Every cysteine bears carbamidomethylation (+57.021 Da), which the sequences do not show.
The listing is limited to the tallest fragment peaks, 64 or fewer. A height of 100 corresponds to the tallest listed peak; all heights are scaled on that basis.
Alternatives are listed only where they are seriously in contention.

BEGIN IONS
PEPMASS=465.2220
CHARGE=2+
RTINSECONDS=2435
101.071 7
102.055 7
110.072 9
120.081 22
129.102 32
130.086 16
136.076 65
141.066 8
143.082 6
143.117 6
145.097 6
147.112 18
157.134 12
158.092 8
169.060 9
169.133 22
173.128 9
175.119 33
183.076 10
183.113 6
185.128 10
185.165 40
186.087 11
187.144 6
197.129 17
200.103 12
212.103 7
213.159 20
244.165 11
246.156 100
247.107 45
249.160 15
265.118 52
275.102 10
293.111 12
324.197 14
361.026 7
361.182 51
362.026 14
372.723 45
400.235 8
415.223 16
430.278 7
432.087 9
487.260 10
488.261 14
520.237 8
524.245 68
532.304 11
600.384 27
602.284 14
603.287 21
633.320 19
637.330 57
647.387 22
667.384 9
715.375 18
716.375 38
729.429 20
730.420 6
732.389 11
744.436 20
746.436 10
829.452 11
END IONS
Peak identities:
102.055: a1
136.076: immonium Y
158.092: y1-NH3
175.119: y1
246.156: y2
265.118: a2
275.102: b2-H2O
293.111: b2
361.182: y3
524.245: y4
637.330: y5
Peptide call: EYLYDAR, probability 98%
Mods: none; Monoisotopic mass: 928.4290 Da; Share of listed intensity explained: 37%; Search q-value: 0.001; Neutral mass: 928.429 Da

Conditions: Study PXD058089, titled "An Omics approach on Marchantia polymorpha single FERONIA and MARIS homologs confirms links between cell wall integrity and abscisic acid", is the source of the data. Sample origin: Marchantia polymorpha. The study compares Marchantia polymorpha knock-down mutants of the FERONIA homolog (Mpfer-1) and the MARIS homolog (Mpmri-1) with wild-type Tak-1 and Tak-2 by transcriptomics and proteomics. It asks how these cell wall integrity components regulate defense and abscisic acid responses. Recorded for this sample: run type: fraction series; material: thallus with rhizoids; pooled conditions: Tak-1, Tak-2, Mpfer-1, Mpmri-1; extract: strong cation exchange fractionation; fraction: SCX fraction 6. The proteins underwent trypsin digestion. Instrument: Q Exactive Plus, HCD.